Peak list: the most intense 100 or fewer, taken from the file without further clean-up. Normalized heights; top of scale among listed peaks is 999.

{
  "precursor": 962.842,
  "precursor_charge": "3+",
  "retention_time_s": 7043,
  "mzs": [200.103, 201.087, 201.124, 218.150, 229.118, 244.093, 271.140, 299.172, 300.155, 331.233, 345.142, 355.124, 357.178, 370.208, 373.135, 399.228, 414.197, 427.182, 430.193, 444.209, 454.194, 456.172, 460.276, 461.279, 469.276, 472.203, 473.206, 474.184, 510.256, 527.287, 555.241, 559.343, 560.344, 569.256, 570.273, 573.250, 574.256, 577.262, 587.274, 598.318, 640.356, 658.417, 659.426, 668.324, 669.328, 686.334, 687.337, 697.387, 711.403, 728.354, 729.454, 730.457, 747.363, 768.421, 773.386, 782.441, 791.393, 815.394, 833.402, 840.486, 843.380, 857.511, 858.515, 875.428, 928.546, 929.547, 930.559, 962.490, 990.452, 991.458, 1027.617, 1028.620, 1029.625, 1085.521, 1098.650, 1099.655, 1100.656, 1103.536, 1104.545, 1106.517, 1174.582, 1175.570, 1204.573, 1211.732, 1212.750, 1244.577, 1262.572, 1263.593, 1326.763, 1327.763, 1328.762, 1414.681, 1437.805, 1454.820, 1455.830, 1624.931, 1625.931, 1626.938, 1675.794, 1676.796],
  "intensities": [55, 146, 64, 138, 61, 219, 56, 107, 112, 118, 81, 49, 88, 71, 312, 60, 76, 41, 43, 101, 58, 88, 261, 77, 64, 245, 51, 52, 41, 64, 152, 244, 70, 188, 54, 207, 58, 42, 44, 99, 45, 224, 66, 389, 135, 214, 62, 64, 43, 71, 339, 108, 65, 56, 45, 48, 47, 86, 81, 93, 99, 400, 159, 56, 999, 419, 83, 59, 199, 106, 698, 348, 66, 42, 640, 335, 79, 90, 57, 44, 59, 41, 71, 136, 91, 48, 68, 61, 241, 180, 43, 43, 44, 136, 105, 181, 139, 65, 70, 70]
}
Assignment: GDAEVTIFDGTGVGLQDLAVAQAVVELAK
Estimated confidence: 99%
Modified residues: none | Explained intensity: 81% | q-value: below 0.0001 | Protein: Iminosuccinate reductase (bhcD, A1B8Z0) | Residues: 282-310 | Precursor neutral mass: 2885.504 Da | Stretches of unproven order: G1-A3, D9-V13, G14-L15, A28-K29
Matched peaks:
ion	m/z
y9	928.55
y10	1027.62
y11	1098.65
y9+i	929.55
y8	857.51
b7-18	668.32
y10+i	1028.62
y7	729.45
y11+i	1099.66
b4	373.14
y4	460.28
b5	472.20
y5	559.34
y13	1326.76
y6	658.42
b3	244.09
b7	686.33
b6	573.25
y16	1624.93
y13+i	1327.76
y8+i	858.52
b6-18	555.24
internal-AE	201.09
y16+i	1625.93
y2	218.15
y14	1454.82
y12	1211.73
b7-18+i	669.33
y3	331.23
internal-AEV	300.16
y7+i	730.46
internal-GLQ	299.17
y14+i	1455.83
a5	444.21
y8-17	840.49
internal-LQD	357.18
b8-18	815.39
y9+2i	930.56
b8	833.40
a4	345.14
y11+2i	1100.66
y4+i	461.28
internal-GLQD	414.20
internal-AVAQ	370.21
b17+i	1676.80
b17	1675.79
y5+i	560.34
y6+i	659.43
y10+2i	1029.63
y16+2i	1626.94
y2-17	201.12
b7+i	687.34
internal-EV	229.12
b5-18	454.19
b6+i	574.26
internal-AQA	271.14
internal-AQ	200.10
b5+i	473.21
b4-18	355.12
b13-18	1244.58
y14-17	1437.81
b15-18	1414.68
y13+2i	1328.76

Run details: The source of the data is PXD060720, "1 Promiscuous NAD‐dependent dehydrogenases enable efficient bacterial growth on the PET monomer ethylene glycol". The sample originates from Paracoccus denitrificans SD1. Sample conditions: material: cells. Digested with trypsin. Fragmentation by HCD; spectra measured on Orbitrap Exploris 480.